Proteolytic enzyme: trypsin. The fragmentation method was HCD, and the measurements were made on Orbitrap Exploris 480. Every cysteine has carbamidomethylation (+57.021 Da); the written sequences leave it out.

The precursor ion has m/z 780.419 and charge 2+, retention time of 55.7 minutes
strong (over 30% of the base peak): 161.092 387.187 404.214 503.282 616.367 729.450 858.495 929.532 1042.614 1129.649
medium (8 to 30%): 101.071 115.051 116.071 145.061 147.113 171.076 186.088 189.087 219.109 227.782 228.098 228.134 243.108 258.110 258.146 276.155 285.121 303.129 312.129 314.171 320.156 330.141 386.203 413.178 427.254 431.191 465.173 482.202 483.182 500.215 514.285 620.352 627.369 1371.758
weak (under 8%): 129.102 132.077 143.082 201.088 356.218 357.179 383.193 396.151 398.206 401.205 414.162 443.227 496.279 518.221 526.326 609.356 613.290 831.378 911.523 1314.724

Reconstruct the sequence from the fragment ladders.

The neutral mass of the precursor (m/z 780.419, 2+) is 1558.823 Da.

Start at 19.018 (water plus a proton) and follow the y series from the C-terminus:
y1 147.113: +128.095 = K
y2 276.155: +129.042 = E
y3 404.214: +128.059 = Q
y4 503.282: +99.068 = V
y5 616.367: +113.085 = L/I
y6 729.450: +113.083 = L/I
y7 858.495: +129.045 = E
y8 929.532: +71.037 = A
y9 1042.614: +113.082 = L/I
y10 1129.649: +87.035 = S
y12 1314.724: +185.075 = a gap that could be A + N, or G + Q
y13 1371.758: +57.034 = G
From the end of the y ladder to the whole peptide (MH+): 188.07 = a gap that could be G + M, or S + T

The b ions, taken from the N-terminus, build up from a proton (1.007):
b2 189.087: +188.080 = a gap that could be G + M, or S + T
b? 303.129: +114.042 = maybe N, or G + G
b? 431.191: +128.062 = Q
b? 518.221: +87.030 = S
b? 831.378: +313.157 = an open gap

Given the precursor mass, the b ion at 303.129 and the y ion at 1314.724 break bonds that are 57.02 apart: G

From these steps alone: <188.080>GGQSLAELLVQEK. Leu and Ile weigh the same, so both are written L.

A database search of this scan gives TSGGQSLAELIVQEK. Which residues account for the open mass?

The gap of 188.080 is TS, calculated 188.080.
Calculated mass 1558.820 Da; observed 1558.823 Da.

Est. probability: 99%
Peaks accounted for: 503.28 (y4), 929.53 (y8), 1129.65 (y10), 404.21 (y3), 858.50 (y7), 616.37 (y5), 729.45 (y6), 387.19 (y3-NH3), 1042.61 (y9), 161.09 (a2), 386.20 (y3-H2O), 189.09 (b2), 276.16 (y2), 228.10 (b3-H2O), 330.14 (int SGGQ), 427.25 (int LAEL), 243.11 (int GGQ), 101.07 (immonium Q), 258.15 (y2-H2O), 314.17 (int LAE), 303.13 (b4), 171.08 (b2-H2O), 413.18 (b5-H2O), 431.19 (b5), 115.05 (int GG), 147.11 (y1), 1371.76 (y13), 186.09 (int GQ), 500.22 (b6-H2O), 258.11 (int QE), 620.35 (y11-H2O²⁺), 285.12 (b4-H2O), 145.06 (int SG), 228.13 (int VQ), 356.22 (int ELI), 201.09 (int AE), 518.22 (b6), 401.21 (int SLAE), 129.10 (y1-H2O), 911.52 (y8-H2O), 357.18 (int VQE), 613.29 (b7-H2O), 414.16 (b5-NH3), 1314.72 (y12), 831.38 (b9)